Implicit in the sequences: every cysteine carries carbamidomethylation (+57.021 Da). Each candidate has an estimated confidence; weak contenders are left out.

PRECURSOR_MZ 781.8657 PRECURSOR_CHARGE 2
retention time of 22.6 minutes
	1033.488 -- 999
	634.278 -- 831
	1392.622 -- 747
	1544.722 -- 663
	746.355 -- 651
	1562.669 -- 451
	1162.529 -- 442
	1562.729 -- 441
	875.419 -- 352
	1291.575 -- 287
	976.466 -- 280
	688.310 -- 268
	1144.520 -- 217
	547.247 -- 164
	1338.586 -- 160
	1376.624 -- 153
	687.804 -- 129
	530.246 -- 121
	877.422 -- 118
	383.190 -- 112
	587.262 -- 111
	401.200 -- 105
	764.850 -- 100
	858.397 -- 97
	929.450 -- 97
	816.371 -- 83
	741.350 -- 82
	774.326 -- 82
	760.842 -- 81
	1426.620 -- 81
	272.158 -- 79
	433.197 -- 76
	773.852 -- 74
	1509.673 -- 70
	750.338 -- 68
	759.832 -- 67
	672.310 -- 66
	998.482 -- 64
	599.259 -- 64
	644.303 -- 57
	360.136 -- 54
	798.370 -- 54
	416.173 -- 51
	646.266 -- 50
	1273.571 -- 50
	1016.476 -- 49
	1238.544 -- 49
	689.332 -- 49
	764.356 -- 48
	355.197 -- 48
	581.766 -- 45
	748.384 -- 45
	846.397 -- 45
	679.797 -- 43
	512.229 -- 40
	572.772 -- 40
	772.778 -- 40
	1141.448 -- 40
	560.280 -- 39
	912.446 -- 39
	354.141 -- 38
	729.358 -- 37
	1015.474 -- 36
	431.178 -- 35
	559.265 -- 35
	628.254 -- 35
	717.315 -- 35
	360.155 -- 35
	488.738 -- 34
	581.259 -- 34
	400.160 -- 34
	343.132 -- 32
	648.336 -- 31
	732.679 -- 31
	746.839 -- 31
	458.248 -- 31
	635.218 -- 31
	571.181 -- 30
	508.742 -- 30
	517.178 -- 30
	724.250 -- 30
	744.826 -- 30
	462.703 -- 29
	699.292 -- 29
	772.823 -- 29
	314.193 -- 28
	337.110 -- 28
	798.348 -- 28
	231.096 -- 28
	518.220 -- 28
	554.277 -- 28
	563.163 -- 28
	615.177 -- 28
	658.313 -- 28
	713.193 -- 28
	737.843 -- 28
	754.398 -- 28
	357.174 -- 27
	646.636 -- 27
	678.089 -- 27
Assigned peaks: 433.20 = y3 | 547.25 = y4 | 634.28 = y5 | 875.42 = y7 | 976.47 = y8 | 488.74 = y8++ | 1033.49 = y9 | 1162.53 = y10 | 581.77 = y10++ | 1291.58 = y11 | 1392.62 = y12 | 746.36 = y13++ | 272.16 = b3 | 401.20 = b4 | 530.25 = b5 | 587.26 = b6 | 688.31 = b7 | 816.37 = b8 | 929.45 = b9 | 1016.48 = b10 | 416.17 = y3-NH3 | 729.36 = y6-H2O | 858.40 = y7-NH3 | 1015.47 = y9-H2O | 508.74 = y9-NH3++ | 1144.52 = y10-H2O | 572.77 = y10-H2O++ | 1273.57 = y11-H2O | 687.80 = y12-H2O++ | 737.84 = y13-NH3++ | 383.19 = b4-H2O | 512.23 = b5-H2O | 798.37 = b8-H2O | 912.45 = b9-NH3 | 998.48 = b10-H2O | 1562.73 = precursor | 231.10 = int(TE) | 360.14 = int(TEE)
First choice: AVTEEGTQLSNEER
Assignment confidence: 99%
Competing matches: nothing close
Mods: none
Intensity explained: 65%
Bond coverage: 11 of 13
Measured neutral mass: 1561.717 Da

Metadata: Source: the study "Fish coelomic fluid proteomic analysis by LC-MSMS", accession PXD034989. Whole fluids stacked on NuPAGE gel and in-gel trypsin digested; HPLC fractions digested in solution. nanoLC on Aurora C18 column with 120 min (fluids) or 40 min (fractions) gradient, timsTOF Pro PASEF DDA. Peptides were produced with trypsin as the protease. The instrument was timsTOF Pro.